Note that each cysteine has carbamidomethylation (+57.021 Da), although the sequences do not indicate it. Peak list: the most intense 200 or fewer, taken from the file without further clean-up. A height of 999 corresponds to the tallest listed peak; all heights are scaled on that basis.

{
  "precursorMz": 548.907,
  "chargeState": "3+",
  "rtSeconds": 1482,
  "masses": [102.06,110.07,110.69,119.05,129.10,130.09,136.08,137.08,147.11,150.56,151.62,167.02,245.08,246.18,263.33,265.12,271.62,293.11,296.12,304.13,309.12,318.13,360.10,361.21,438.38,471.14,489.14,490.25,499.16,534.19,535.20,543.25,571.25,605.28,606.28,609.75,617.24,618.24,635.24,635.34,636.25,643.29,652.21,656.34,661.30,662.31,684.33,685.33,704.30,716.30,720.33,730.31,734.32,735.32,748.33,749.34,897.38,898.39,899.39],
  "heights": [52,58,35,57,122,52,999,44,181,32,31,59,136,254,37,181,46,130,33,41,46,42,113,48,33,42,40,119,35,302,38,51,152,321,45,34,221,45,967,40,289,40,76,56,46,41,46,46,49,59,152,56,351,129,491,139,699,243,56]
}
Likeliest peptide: M(ox)RDDTIYEDEDVK
Reliability: very high, 99%
Chemical formula: C67H105N17O29S | Theoretical neutral mass: 1643.6985 Da | Intensity explained: 87% | Bond coverage: 9 of 12 | Source protein: Cytochrome b-c1 complex subunit 7 (UQCRB, P14927) | Residues: 33-45 | Organism: Homo sapiens | Residues whose order the peaks leave open: M1-D4
Ion assignments: 102.06 immonium E | 129.10 y1-H2O | 130.09 y1-NH3 | 136.08 immonium Y | 137.08 immonium Y isotope | 147.11 y1 | 245.08 int(ED) | 246.18 y2 | 265.12 int(YE-CO) | 293.11 int(YE) | 309.12 b5-H2O^2 | 318.13 b5^2 | 360.10 int(DED) | 361.21 y3 | 489.14 int(EDED) | 490.25 y4 | 534.19 b4 | 535.20 b4 isotope | 571.25 b5-CH4SO | 605.28 y5 | 606.28 y5 isotope | 617.24 b5-H2O | 618.24 b5-H2O isotope | 635.24 b5 | 636.25 b5 isotope | 684.33 b6-CH4SO | 720.33 a6 | 730.31 b6-H2O | 734.32 y6 | 735.32 y6 isotope | 748.33 b6 | 749.34 b6 isotope | 897.38 y7 | 898.39 y7 isotope | 899.39 y7 2nd isotope

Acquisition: The sample was taken from Homo sapiens. Sample details: method: Q Exactive, LC-MS/MS. Which fragmentation method? HCD.